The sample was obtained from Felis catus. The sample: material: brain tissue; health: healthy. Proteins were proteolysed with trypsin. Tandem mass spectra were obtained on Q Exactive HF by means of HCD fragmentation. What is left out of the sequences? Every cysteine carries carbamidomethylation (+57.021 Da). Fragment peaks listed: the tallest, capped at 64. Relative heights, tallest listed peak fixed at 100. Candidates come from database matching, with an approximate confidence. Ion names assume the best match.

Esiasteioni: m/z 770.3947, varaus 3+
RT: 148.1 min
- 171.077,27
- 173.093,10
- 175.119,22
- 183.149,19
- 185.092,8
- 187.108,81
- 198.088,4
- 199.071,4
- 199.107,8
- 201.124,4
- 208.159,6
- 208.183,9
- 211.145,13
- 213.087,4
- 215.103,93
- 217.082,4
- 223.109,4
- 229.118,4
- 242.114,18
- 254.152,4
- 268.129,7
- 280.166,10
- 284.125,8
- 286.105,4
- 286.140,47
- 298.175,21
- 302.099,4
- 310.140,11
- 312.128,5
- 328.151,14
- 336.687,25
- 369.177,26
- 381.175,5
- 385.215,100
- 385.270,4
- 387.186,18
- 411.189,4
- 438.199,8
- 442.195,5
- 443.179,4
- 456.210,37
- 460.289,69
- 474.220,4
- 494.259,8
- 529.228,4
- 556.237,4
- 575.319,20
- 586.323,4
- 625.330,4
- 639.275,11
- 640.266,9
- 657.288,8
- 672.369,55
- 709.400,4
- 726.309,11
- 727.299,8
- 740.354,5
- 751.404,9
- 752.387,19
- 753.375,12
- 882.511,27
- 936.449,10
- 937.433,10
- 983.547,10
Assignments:
175.12	y1
460.29	y4
575.32	y5
672.37	y6
336.69	y6^2+
385.22	y7^2+
882.51	y8
983.55	y9
215.10	b2
286.14	b3
387.19	b4
474.22	b5
751.40	y7-H2O
268.13	b3-H2O
369.18	b4-H2O
456.21	b5-H2O
753.38	b8-H2O
187.11	a2
173.09	internal AT
183.15	internal PI-CO
185.09	internal SP
199.11	internal PT
201.12	internal IS
211.15	internal PI
213.09	internal PD
280.17	internal SPI-H2O
284.13	internal PDA
298.18	internal SPI
310.14	internal PPD
328.15	internal PTE
381.18	internal PPDA
442.20	internal PTEN
494.26	internal PPDAL
556.24	internal PTENN
657.29	internal PTENNT
Best candidate: DVATSPISPTENNTIPPDALTR (99%)
Elemental formula: C98H161N27O37
Calculated mass: 2308.1547 Da
Matched intensity: 79%
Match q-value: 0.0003
Source protein: non-specific serine/threonine protein kinase (PAK1, A0ABI8AHK4)
Protein's organism: Felis catus
Neutral mass: 2308.162 Da
Stretches of unproven order: D1-V2, P6-N13, A19-T21